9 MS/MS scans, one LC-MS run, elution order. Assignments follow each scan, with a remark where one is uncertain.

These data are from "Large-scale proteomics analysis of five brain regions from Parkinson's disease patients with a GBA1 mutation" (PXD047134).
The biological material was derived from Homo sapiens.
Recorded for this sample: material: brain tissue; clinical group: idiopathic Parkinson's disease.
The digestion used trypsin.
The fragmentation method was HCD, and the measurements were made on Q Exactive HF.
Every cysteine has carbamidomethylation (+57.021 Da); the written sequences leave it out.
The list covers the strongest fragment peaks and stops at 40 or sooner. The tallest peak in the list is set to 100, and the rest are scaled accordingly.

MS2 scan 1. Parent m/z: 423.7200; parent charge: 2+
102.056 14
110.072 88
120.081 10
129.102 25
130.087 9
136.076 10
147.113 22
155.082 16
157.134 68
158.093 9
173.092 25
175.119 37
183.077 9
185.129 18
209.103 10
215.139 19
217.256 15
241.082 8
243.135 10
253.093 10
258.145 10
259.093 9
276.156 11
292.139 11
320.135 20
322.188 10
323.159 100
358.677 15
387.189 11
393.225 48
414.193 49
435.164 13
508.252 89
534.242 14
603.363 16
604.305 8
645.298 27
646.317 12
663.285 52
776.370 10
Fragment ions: none
First choice: not identified

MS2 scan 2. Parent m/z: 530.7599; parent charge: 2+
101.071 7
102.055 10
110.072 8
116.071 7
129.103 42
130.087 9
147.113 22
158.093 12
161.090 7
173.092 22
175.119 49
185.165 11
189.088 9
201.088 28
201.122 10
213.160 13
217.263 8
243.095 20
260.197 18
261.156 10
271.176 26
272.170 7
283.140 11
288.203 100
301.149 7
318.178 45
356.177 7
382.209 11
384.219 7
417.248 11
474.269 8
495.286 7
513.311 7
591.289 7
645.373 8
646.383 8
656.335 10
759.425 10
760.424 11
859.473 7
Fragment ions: none
First choice: no reliable match

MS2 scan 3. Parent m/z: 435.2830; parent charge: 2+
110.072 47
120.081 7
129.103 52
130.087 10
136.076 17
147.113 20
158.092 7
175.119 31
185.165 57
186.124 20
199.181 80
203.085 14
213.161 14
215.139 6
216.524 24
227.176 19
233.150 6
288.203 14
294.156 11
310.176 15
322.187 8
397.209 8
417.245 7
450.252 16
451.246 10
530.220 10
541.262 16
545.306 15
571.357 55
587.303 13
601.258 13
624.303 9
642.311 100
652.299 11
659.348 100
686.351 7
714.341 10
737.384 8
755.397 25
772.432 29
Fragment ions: none
First choice: unknown

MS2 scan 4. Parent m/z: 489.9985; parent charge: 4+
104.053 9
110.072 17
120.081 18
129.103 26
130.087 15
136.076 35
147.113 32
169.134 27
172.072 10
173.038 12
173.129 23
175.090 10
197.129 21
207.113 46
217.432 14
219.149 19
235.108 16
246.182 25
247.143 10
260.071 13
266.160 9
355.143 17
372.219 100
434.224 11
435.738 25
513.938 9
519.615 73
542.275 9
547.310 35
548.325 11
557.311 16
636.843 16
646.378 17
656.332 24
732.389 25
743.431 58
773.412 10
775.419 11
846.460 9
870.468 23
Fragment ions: none
First choice: unknown

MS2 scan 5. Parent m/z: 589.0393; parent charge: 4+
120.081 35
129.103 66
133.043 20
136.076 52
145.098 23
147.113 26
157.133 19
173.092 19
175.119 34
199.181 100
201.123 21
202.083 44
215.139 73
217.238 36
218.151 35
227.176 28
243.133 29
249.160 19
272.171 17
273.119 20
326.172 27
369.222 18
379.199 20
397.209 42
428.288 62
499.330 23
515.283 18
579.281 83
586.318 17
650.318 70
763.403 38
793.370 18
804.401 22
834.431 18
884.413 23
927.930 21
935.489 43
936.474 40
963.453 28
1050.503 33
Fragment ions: none
First choice: unknown

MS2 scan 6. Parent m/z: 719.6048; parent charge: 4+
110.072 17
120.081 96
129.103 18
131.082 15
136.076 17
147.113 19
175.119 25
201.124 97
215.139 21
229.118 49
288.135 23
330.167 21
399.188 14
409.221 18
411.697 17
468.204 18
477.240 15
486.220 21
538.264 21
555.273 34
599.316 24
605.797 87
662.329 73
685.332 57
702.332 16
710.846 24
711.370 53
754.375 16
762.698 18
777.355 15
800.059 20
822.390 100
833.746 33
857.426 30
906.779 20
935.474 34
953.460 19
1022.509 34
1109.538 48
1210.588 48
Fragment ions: none
First choice: not identified
Part of the spectrum fits: DITSSIHFEAYR (2+, m/z 719.85): y1+ 175.12, b2+ 229.12, b3+ 330.17, y3+ 409.22, y4+ 538.26, y5+ 685.33, b7+ 754.38, y6+ 822.39, y7+ 935.47, y8+ 1022.51, y9+ 1109.54, y10+ 1210.59

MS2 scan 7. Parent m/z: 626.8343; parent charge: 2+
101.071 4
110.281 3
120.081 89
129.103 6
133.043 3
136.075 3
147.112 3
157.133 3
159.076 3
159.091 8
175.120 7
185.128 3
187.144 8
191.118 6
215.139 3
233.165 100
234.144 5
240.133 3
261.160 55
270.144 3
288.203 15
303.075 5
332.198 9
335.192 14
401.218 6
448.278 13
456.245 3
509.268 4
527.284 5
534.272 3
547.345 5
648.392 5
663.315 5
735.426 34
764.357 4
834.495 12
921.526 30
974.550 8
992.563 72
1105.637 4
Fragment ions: none
First choice: none found
Part of the spectrum fits: FLASVSTVLTSK (2+, m/z 626.86): y1+ 147.11, y2+ 234.14, b2+ 261.16, b3+ 332.20, y3+ 335.19, y4+ 448.28, y5+ 547.35, y6+ 648.39, y7+ 735.43, y8+ 834.50, y9+ 921.53, y10+ 992.56

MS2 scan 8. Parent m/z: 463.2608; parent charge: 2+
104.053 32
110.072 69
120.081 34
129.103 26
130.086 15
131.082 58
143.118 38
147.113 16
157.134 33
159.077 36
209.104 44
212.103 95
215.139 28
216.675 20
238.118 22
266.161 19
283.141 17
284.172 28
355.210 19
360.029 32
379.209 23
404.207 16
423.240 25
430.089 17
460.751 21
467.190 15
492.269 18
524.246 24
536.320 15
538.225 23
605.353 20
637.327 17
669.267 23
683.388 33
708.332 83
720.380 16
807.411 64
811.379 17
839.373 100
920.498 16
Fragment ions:
mz,ion
423.24,y3+ +TFR
536.32,y4+ +I
683.39,y5+ +F
215.14,a2+
120.08,imm(F)
First choice: EIFITFR (confidence 60%); alternatively none of these (confidence 40%)

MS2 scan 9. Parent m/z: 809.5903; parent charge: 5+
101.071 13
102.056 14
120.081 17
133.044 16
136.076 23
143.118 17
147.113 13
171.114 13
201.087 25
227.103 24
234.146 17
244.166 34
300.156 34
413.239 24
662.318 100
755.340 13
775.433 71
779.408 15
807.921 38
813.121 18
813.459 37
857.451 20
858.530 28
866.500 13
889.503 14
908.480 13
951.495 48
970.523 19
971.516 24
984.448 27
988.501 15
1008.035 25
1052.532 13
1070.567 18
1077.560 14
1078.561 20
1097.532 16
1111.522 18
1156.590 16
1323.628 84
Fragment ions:
mz,ion
866.50,y7+
1008.04,y17++
775.43,y20+++ +PVL
813.12,y21+++ +L
970.52,y25+++
300.16,y5-NH3++
101.07,imm(Q)
102.06,imm(E)
133.04,imm(C(cam))
136.08,imm(Y)
813.46,y21+++ iso1
First choice: STCSYYEDEDEEVLPVLRPHSALLENMHIEQLAR (confidence 30%); alternatively none of these (confidence 70%)